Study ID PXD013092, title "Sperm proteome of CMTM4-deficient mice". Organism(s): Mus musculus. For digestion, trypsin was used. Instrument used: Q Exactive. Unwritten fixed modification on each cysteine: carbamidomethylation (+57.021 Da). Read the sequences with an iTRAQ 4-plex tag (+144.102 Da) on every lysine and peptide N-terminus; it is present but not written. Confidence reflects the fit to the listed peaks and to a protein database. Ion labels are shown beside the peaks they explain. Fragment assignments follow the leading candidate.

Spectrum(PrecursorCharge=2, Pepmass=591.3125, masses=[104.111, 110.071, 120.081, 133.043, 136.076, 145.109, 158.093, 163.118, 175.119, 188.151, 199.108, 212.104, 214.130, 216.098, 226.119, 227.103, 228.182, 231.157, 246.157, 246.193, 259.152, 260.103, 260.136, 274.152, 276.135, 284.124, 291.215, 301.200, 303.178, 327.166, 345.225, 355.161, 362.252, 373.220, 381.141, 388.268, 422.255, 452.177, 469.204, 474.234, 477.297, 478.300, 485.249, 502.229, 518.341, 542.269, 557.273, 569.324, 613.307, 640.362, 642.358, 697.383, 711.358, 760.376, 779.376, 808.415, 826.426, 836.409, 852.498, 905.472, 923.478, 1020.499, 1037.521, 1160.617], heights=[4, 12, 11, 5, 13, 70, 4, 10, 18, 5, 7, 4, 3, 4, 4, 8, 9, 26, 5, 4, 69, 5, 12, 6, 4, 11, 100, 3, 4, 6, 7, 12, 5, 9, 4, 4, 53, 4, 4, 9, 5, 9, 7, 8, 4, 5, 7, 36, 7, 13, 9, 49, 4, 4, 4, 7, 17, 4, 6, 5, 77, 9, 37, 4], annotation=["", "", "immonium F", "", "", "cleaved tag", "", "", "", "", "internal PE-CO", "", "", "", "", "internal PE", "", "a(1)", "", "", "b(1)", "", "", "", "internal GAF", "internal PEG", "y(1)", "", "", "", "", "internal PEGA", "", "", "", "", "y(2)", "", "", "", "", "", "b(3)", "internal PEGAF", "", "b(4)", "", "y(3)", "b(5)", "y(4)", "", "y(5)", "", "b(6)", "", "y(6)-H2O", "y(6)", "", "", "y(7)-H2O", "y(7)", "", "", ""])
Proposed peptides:
1) NPEGAFMK - firm
Mods: only the fixed ones | Calculated mass: 1180.6154 Da | Precursor error: -4.2 ppm | Explained intensity: 68% | Bonds covered: 7 of 7 | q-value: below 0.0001 | From protein: Leucine rich repeat containing 37 (Lrrc37, A2A9H6) | Protein positions: 2950-2957 | Order taken from the database: none